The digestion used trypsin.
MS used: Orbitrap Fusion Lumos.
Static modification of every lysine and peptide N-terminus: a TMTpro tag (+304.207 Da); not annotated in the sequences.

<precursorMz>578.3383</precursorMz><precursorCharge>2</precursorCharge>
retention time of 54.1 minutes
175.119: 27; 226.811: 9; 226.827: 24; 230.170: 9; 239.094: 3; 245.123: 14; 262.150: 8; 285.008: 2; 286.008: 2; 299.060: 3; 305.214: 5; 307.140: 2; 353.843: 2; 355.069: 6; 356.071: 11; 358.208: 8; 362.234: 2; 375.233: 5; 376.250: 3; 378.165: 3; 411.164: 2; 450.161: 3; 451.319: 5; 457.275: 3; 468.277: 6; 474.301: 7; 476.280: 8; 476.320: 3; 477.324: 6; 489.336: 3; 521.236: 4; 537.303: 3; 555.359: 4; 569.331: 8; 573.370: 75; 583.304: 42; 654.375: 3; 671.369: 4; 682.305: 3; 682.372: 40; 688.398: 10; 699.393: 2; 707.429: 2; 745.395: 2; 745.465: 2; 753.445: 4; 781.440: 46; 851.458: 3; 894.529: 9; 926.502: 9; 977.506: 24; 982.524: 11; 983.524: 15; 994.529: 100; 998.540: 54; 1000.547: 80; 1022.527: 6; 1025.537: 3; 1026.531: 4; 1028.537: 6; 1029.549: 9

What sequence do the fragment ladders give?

Converting the precursor at m/z 578.3383 (2+) to neutral mass gives 1154.662 Da.

y ladder from the C-terminus, baseline water + proton = 19.018:
y1 175.119: +156.101 = R
y2 262.150: +87.031 = S
y3 375.233: +113.083 = L/I
y4 474.301: +99.068 = V
y5 573.370: +99.069 = V
y6 688.398: +115.028 = D
From: last y ion; to: whole peptide (MH+); difference: 467.27 = Y with the terminal +304.21

b series | from N-terminus | start H+ (1.007):
b1 468.277: +467.270 = Y with the terminal +304.21
b2 583.304: +115.027 = D
b3 682.372: +99.068 = V
b4 781.440: +99.068 = V
b5 894.529: +113.089 = L/I
Subtract the last b ion from the whole peptide (MH+, less water): 243.13 = a gap (could be R + S, in either order)

Result: YDVVISR, 1154.662 Da (calculated). The ladders do not distinguish L from I.

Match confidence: 99%
Assigned peaks: y1 (175.119), y2-NH3 (245.123), y2 (262.150), tag ion (305.214), y3-NH3 (358.208), y3 (375.233), y4-NH3 (457.275), b1 (468.277), y4 (474.301), y5-H2O (555.359), parent-H2O 2+ (569.331), y5 (573.370), b2 (583.304), a3 (654.375), y6-NH3 (671.369), b3 (682.372), y6 (688.398), a4 (753.445), b4 (781.440), b5 (894.529)